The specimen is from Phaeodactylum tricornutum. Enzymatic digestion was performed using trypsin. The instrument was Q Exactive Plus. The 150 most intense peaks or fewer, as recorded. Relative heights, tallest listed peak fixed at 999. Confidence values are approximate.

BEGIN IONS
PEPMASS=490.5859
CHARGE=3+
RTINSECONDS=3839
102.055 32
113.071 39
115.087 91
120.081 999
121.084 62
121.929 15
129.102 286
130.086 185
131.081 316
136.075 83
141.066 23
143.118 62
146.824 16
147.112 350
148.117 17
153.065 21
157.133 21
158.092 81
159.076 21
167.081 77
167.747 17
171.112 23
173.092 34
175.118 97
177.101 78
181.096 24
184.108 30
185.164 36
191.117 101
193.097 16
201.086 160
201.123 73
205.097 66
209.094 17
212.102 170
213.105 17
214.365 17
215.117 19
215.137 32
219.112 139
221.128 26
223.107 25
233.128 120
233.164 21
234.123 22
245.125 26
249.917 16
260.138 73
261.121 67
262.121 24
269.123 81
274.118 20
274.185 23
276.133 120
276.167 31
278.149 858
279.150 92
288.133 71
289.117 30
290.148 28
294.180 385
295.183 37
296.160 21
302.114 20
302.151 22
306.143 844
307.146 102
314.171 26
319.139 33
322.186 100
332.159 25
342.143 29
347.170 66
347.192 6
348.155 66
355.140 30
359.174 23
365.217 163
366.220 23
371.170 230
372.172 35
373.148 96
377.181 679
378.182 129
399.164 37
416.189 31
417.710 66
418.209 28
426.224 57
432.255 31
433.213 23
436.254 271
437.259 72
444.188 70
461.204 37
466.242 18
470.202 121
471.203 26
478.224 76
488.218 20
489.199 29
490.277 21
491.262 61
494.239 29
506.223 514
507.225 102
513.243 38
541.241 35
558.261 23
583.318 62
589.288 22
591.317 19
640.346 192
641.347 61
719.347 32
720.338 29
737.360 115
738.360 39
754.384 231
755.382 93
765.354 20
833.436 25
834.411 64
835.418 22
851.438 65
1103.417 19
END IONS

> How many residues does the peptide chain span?
The peptide has 13 residues.

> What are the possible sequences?
(cam)-TFAEIPNGFAAFK
Conf.: 90%

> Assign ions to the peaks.
Imm-F = 120.081; a2 = 278.149; b2 = 306.143; b3 = 377.181; b4 = 506.223; y2 = 294.180; y1 = 147.112; a1 = 131.081; y1-H2O = 129.102; y4 = 436.254; y7 = 754.384; y6 = 640.346; y1-NH3 = 130.086; internal-PN = 212.102; y3 = 365.217; internal-AE = 201.086; internal-FA = 219.112; b3 iso1 = 378.182; internal-GFA = 276.133; y7-NH3 = 737.360; b2 iso1 = 307.146; b4 iso1 = 507.225; internal-FA-CO = 191.117; y7 iso1 = 755.382; a2 iso1 = 279.150; internal-PNG = 269.123; internal-GF-CO = 177.101; a4 = 478.224; y4 iso1 = 437.259; b2-H2O = 288.133; y8-NH3^2+ = 417.710; internal-GFAA = 347.170; internal-FAE = 348.155; internal-GF = 205.097; y8 = 851.438; y8-NH3 = 834.411; y5 = 583.318; Imm-F iso1 = 121.084; y6 iso1 = 641.347; y8^2+ = 426.224; y7-NH3 iso1 = 738.360; y2 iso1 = 295.183; internal-AE-CO = 173.092; internal-NGF = 319.139; Imm-E = 102.055; y2-H2O = 276.167; internal-PNGF = 416.189; internal-PN-CO = 184.108; y8-NH3^2+ iso1 = 418.209; internal-FAA = 290.148; internal-AEI = 314.171; b3-H2O = 359.174; y3 iso1 = 366.220; internal-PNGFAA = 558.261; y8-NH3 iso1 = 835.418; b1 = 159.076; internal-AEI-H2O = 296.160; internal-PN iso1 = 213.105; y1 iso1 = 148.117

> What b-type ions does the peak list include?
b1, b2, b3 and b4.

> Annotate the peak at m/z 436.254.
The ion at m/z 436.254 is y4, corresponding to the last 4 residues (AAFK), charge 1+.

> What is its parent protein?
Protein fucoxanthin chlorophyll a/c protein (PTTT1_LOCUS28968, A0A8J9X526), residues 100 to 112 (shared; other genes: 1).

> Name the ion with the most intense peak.
Assignment for m/z 120.081: Imm-F, i.e. the immonium ion of phenylalanine.